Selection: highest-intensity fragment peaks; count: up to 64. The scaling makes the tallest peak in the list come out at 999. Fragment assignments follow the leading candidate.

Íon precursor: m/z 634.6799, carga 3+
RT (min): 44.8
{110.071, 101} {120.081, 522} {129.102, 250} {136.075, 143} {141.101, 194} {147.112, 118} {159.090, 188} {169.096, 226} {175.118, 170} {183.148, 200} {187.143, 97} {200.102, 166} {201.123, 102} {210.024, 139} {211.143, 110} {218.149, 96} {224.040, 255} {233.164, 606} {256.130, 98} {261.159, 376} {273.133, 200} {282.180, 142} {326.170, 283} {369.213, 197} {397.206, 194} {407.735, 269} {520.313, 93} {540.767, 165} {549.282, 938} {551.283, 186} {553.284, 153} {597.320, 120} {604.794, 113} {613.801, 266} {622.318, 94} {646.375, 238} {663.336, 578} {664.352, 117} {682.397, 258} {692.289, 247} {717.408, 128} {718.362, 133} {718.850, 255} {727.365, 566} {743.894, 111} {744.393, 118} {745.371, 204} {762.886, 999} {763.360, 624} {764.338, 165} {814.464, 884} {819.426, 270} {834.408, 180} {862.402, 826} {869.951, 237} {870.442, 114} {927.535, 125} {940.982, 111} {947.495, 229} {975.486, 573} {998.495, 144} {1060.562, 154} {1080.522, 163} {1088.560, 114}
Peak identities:
y1	147.112
y2	218.149
y6	646.375
y7	717.408
y8	814.464
y8^2	407.735
b5	692.289
b7	862.402
b8	975.486
b9	1088.560
y1-H2O	129.102
y2-NH3	201.123
b12-H2O^2	663.336
b16-NH3^2	869.951
a7	834.408
a8	947.495
int. PAS	256.130
int. LPA	282.180
int. LPAS	369.213
int. PASLVE	597.320
imm. Y	136.075
Leading candidate: RQYEDAVLLPASLVEAK 99%
Mods: none; Calculated monoisotopic mass: 1901.0258 Da; Cleavages seen: 8 of 16; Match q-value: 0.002; Observed mass: 1901.018 Da; Residues the ladder does not order: R1-D5, A6-V7, S12-E15

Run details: Enzyme used for proteolysis: trypsin. Spectrometer: Q Exactive HF.